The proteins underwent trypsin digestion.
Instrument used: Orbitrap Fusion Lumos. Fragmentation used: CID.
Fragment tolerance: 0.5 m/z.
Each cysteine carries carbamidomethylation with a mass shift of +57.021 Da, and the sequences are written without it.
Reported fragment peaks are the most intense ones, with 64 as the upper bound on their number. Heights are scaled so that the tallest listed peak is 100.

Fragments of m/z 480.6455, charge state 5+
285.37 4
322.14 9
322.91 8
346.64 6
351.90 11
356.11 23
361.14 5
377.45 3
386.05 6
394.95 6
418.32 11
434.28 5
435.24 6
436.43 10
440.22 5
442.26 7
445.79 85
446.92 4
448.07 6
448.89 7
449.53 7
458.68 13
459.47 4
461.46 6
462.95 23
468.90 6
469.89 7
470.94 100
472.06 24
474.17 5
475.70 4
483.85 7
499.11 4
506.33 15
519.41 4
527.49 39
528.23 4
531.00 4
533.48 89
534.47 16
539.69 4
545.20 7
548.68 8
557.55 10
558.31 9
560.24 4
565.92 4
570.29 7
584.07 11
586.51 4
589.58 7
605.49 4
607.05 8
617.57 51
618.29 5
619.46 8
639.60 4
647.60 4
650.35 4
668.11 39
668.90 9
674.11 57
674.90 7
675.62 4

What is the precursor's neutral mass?
Take the m/z, subtract 1.00728, multiply what remains by 5, and you get 2398.191 Da.

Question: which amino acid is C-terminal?
Arginine (R).

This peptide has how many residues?
Number of residues: 22.

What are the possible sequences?
RHYEDGHAVPALLGVHQDATGR
Certainty: 99%

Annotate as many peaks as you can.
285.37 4 unknown
322.14 9 unknown
322.91 8 unknown
346.64 6 unknown
351.90 11 unknown
356.11 23 unknown
361.14 5 unknown
377.45 3 unknown
386.05 6 unknown
394.95 6 unknown
418.32 11 unknown
434.28 5 unknown
435.24 6 unknown
436.43 10 unknown
440.22 5 unknown
442.26 7 unknown
445.79 85 y13+++
446.92 4 unknown
448.07 6 unknown
448.89 7 unknown
449.53 7 unknown
458.68 13 unknown
459.47 4 unknown
461.46 6 unknown
462.95 23 unknown
468.90 6 unknown
469.89 7 unknown
470.94 100 y9++
472.06 24 unknown
474.17 5 unknown
475.70 4 unknown
483.85 7 unknown
499.11 4 unknown
506.33 15 unknown
519.41 4 unknown
527.49 39 y10++
528.23 4 unknown
531.00 4 unknown
533.48 89 b9++
534.47 16 unknown
539.69 4 unknown
545.20 7 unknown
548.68 8 unknown
557.55 10 unknown
558.31 9 unknown
560.24 4 unknown
565.92 4 unknown
570.29 7 unknown
584.07 11 y11++
586.51 4 unknown
589.58 7 unknown
605.49 4 unknown
607.05 8 unknown
617.57 51 b11++
618.29 5 unknown
619.46 8 y12++
639.60 4 unknown
647.60 4 unknown
650.35 4 unknown
668.11 39 y13++
668.90 9 unknown
674.11 57 b12++
674.90 7 unknown
675.62 4 unknown

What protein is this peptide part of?
Ketol-acid reductoisomerase (H641_02448, U1F1E1), residues 138 to 159.